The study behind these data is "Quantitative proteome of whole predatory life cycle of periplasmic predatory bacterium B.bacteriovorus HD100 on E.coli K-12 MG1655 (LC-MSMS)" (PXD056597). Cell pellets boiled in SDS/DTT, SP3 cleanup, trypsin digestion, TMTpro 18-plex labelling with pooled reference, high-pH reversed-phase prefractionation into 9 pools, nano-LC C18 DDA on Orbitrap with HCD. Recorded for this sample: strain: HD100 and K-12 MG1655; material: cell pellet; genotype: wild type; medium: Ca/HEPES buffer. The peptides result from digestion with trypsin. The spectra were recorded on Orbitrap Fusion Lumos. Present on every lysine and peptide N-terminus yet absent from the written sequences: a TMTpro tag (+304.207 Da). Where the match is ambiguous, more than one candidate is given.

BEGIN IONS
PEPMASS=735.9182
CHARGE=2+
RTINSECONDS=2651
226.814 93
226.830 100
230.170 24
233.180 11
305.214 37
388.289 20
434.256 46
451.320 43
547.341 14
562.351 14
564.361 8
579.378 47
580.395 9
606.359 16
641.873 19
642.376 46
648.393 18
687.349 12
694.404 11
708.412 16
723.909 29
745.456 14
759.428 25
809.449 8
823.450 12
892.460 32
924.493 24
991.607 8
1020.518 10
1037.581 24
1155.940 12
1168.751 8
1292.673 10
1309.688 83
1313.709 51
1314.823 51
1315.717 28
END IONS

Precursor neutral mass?
Neutral mass = 2 × (m/z − 1.00728) = 1469.822 Da.

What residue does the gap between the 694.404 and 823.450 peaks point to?
The peaks are 129.046 apart, matching glutamate (E) with residue mass 129.043.

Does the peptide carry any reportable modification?
No, nothing to report.

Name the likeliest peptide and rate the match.
ELTEDQK (0.99)

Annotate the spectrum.
  451.320 y1
  579.378 y2
  694.404 y3
  823.450 y4
  924.493 y5
  1037.581 y6
  434.256 b1
  547.341 b2
  648.393 b3
  892.460 b5
  1020.518 b6
  562.351 y2-NH3
  759.428 b4-H2O
  305.214 cleaved tag

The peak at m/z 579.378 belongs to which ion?
The peak at m/z 579.378 belongs to y2, i.e. the last 2 residues (QK), charge 1+.

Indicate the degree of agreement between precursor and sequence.
Expected m/z 735.9184; deviation -0.3 ppm.

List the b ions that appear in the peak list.
b1, b2, b3, b5 and b6.